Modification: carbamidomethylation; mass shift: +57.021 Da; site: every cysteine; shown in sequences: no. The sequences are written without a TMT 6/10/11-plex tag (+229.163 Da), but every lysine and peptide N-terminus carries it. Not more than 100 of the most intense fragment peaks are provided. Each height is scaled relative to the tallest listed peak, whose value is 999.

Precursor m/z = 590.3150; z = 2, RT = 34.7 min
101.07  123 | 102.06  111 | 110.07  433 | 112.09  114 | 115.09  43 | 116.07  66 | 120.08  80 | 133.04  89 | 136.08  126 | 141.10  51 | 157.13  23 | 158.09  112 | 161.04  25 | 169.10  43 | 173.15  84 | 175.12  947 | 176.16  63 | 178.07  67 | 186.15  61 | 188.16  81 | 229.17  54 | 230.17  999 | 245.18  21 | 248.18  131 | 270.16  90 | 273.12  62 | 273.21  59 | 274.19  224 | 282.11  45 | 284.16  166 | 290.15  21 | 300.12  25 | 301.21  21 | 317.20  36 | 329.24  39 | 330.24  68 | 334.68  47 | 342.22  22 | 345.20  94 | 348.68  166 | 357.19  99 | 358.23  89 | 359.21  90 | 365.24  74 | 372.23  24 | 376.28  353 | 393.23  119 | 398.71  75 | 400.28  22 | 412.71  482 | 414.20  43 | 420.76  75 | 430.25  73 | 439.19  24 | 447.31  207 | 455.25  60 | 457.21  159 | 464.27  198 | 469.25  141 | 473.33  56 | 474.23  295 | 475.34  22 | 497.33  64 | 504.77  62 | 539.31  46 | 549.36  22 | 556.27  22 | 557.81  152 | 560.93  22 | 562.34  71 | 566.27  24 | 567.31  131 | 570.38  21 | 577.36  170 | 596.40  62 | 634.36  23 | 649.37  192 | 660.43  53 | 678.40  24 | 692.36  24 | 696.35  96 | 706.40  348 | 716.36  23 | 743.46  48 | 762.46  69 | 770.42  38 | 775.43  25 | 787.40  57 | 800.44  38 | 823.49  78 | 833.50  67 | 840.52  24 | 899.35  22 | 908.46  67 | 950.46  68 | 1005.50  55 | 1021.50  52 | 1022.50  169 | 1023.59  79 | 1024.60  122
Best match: YALEPSDR - 98%
Mods: only the fixed ones
Chemical formula: C49[13C]4H83N12[15N]O17
From protein: Valine--tRNA ligase (VARS1, I3K5N1)
Taxon: Oreochromis niloticus
Neutral mass: 1178.615 Da
Residues whose order the peaks leave open: P5-S6
Annotation: 175.12: y1; 290.15: y2; 474.23: y4; 716.36: y6; 787.40: y7; 393.23: b1; 464.27: b2; 577.36: b3; 706.40: b4; 1005.50: b7; 158.09: y1-NH3; 273.12: y2-NH3; 457.21: y4-NH3; 365.24: a1; 549.36: a3; 678.40: a4; 282.11: int(PSD-H2O); 300.12: int(PSD); 102.06: E immonium; 112.09: R-NH3 immonium; 136.08: Y immonium; 230.17: intact tag
Likely co-fragmented peptide: EAHEQLAISDAK, charge 3, m/z 590.67; its peaks: 376.28: y1; 430.25: b2; 447.31: y2; 562.34: y3; 567.31: b3; 649.37: y4; 696.35: b4; 762.46: y5; 833.50: y6

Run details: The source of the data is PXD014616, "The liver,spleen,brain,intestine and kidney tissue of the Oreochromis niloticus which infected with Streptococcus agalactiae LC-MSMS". Material from Oreochromis niloticus niloticus was analysed. The protease here was trypsin. Mass spectrometer Q Exactive, fragmentation HCD.